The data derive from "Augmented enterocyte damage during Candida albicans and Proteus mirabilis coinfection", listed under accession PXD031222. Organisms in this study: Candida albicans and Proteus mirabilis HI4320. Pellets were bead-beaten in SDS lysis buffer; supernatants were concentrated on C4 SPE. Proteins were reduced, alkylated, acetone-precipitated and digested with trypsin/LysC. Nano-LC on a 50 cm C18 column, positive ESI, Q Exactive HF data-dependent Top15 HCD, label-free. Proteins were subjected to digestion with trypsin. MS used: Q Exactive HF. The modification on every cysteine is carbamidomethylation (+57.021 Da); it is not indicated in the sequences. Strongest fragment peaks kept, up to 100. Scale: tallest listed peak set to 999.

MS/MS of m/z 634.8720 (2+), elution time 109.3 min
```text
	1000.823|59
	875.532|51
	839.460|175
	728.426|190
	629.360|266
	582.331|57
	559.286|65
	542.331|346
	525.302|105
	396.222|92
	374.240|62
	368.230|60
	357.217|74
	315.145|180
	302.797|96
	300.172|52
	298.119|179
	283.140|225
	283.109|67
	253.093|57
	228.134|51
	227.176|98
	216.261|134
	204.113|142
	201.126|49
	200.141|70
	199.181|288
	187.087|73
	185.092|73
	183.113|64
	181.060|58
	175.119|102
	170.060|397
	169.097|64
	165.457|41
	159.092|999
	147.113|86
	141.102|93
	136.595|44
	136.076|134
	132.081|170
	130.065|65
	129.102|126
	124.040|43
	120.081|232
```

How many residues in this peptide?
11 residues long.

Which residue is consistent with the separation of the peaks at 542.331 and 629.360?
Between the peaks lies a gap of 87.029, matching serine (S), for which the residue mass is 87.032.

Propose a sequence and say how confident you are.
LLWQVSPANLK
Posterior probability: 99%

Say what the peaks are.
159.092 immonium W, 542.331 y5+, 199.181 a2+, 629.360 y6+, 283.140 PAN internal, 728.426 y7+, 315.145 WQ internal, 839.460 y8-NH3+, 129.102 y1-H2O+, 525.302 y5-NH3+, 227.176 b2+, 141.102 PA-CO internal, 396.222 PANL internal, 147.113 y1+, 357.217 y3-NH3+, 185.092 SP internal, 200.141 QV-CO internal, 169.097 PA internal, 374.240 y3+, 300.172 LW internal, 228.134 QV internal